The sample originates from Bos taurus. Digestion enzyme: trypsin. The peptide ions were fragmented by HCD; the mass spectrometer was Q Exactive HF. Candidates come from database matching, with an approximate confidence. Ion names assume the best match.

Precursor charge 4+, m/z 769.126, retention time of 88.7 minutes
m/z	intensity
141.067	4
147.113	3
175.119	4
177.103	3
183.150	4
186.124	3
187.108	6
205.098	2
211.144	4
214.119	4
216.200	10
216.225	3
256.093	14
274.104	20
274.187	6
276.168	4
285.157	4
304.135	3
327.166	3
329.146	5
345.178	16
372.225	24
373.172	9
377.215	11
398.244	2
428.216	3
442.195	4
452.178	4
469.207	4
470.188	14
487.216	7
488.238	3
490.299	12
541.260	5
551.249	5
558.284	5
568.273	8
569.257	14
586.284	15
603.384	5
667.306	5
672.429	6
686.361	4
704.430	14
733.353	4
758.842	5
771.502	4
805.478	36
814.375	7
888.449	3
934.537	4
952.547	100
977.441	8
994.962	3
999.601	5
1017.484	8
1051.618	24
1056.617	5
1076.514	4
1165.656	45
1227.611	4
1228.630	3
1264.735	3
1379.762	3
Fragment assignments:
* 147.113 = y1
* 672.429 = y6
* 771.502 = y7
* 999.601 = y9
* 1056.617 = y10
* 274.104 = b3
* 758.842 = b13^2
* 141.067 = b2-H2O
* 256.093 = b3-H2O
Putative peptide: TGDKPHMQTYEIDLNNC[Carbamidomethyl]GPMVLDALIK
Reliability: 0.90
Modified residues: carbamidomethylation on C17
Chemical formula: C132H213N35O43S3
Theoretical neutral mass: 3072.4719 Da
Explained intensity: 11%
Cleavages seen: 7 of 26
Measured neutral mass: 3072.475 Da
Residues whose order the peaks leave open: T1-D3, K4-D13, L14-C17, P19-M20, L22-I26